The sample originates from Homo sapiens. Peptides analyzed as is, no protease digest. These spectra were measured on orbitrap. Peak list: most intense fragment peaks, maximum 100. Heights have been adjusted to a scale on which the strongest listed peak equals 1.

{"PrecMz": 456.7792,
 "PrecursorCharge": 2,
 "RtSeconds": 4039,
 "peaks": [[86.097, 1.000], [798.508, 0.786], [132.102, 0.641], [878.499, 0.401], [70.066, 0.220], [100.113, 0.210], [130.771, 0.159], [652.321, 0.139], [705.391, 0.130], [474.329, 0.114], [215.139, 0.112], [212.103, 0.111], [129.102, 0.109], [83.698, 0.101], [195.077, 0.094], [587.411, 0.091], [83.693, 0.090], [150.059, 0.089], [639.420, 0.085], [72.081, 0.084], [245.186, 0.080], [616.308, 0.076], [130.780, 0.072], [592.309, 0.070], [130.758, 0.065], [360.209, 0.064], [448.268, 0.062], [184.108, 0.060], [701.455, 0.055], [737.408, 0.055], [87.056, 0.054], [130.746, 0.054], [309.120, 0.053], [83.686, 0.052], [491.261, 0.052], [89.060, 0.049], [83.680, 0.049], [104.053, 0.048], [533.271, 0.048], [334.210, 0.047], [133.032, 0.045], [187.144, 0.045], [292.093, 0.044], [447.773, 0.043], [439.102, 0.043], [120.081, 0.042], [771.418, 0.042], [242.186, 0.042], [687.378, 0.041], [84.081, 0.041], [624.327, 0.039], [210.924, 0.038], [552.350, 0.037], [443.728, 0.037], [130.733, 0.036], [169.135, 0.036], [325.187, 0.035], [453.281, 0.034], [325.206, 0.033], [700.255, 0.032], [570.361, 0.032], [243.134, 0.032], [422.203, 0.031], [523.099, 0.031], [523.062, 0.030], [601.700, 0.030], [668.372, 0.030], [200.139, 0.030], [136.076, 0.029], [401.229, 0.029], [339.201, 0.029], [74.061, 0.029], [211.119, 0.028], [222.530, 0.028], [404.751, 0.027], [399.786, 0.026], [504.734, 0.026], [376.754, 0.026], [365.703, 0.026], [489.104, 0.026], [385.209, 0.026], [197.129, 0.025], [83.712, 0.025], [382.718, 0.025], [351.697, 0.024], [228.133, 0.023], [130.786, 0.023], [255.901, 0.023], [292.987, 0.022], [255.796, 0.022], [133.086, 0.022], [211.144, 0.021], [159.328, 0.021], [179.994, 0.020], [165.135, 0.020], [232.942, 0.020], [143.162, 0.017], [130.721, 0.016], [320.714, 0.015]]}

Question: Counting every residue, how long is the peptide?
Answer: Number of residues: 8.

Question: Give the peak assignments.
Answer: immonium P at 70.066 | immonium T at 74.061 | immonium K-NH3 at 84.081 | immonium L/I at 86.097 | a1 at 87.056 | y1 at 132.102 | a2 at 184.108 | internal TL-CO at 187.144 | b2-NH3 at 195.077 | internal TL-H2O at 197.129 | internal NL-CO at 200.139 | b2 at 212.103 | internal TL at 215.139 | internal NL at 228.133 | internal LK at 242.186 | y2 at 245.186 | b3-NH3 at 309.120 | internal PNL at 325.187 | b7-NH3^2 at 382.718 | b4-NH3 at 422.203 | p-H2O^2 at 447.773 | p-NH3^2 at 448.268 | internal PNLK at 453.281 | y4 at 474.329 | y5 at 587.411 | b6 at 668.372 | y6 at 701.455 | y7 at 798.508

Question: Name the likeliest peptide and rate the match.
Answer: NPNLKTLL, 0.99

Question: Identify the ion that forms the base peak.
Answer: m/z 86.097 is labelled immonium L/I, which refers to the immonium ion of leucine or isoleucine.

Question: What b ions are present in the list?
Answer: b2 and b6.

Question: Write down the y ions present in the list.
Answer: y1, y2, y4, y5, y6 and y7.

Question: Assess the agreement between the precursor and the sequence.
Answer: From the calculated m/z, 456.7793, an error of -0.2 ppm follows.